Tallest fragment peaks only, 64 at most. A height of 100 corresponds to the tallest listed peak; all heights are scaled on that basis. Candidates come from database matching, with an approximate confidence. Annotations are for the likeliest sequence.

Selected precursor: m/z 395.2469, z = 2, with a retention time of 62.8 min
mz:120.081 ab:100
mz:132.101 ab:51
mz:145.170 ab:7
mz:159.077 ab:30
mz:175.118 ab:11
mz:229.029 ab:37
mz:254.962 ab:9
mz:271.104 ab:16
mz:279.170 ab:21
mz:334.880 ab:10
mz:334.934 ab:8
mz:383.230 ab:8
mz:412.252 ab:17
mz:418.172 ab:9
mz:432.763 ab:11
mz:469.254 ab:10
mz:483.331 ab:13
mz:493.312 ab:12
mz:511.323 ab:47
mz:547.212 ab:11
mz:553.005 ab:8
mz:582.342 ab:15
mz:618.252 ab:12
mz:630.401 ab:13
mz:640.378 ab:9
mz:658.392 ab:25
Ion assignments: 132.101 y(1) +L; 279.170 y(2) +F; 412.252 b(4); 511.323 b(5) +V; 658.392 b(6) +F; 493.312 b(5)-H2O; 640.378 b(6)-H2O; 483.331 a(5); 630.401 a(6); 383.230 int PSVV; 120.081 Imm-F
Leading candidate: KPSVVFL - 80%
Observed mass: 788.479 Da

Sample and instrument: Sample from Homo sapiens. Recorded for this sample: material: frontal cortex; clinical group: Alzheimer's disease. Proteolytic enzyme: Lys-N. Mass spectrometer: Orbitrap Eclipse. Fragmentation method: HCD.